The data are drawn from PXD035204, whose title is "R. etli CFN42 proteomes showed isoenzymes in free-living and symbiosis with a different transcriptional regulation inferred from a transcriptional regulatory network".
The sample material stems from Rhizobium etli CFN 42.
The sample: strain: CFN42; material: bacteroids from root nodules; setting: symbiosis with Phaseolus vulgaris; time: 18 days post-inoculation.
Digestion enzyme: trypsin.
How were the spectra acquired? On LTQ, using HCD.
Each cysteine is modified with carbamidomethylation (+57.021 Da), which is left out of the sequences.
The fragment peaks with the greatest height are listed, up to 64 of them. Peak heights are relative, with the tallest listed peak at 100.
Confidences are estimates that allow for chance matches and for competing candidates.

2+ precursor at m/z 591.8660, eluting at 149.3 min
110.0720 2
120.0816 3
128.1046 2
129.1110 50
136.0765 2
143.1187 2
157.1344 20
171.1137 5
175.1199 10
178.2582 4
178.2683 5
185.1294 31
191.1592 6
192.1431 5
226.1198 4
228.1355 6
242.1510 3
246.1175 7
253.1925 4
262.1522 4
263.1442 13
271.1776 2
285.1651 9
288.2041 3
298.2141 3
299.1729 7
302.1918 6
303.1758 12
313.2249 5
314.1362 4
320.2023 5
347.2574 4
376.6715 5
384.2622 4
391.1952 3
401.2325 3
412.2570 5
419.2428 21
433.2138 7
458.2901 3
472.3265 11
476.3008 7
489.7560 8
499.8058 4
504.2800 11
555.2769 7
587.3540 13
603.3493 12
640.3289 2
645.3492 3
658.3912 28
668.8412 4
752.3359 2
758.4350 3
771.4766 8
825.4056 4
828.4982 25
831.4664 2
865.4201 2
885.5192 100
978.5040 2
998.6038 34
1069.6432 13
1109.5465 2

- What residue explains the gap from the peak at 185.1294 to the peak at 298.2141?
  Peak-to-peak difference 113.0847; matches leucine or isoleucine (L/I), residue mass 113.0841.

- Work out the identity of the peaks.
  143.12 [internal IG-CO], 157.13 [a2], 171.11 [internal IG], 175.12 [y1], 185.13 [b2], 228.14 [internal IGG], 242.15 [internal AIG], 271.18 [y2-NH3], 288.20 [y2], 298.21 [b3], 299.17 [internal AIGG], 384.26 [y3-NH3], 412.26 [b5], 472.33 [y4], 499.81 [y10++], 587.35 [y5], 658.39 [y6], 771.48 [y7], 828.50 [y8], 885.52 [y9], 998.60 [y10], 1069.64 [y11]

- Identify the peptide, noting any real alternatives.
  IAIGGLADAIIR - 0.99
Apparently also in the isolation window: RDDVEHLIMIGGPTDIVIESR, charge 4, m/z 592.06; its peaks: 262.15 [y2], 391.20 [y3], 504.28 [y4], 603.35 [y5], 752.34 [b6], 831.47 [y7], 865.42 [b7], 978.50 [b8], 1109.55 [b9]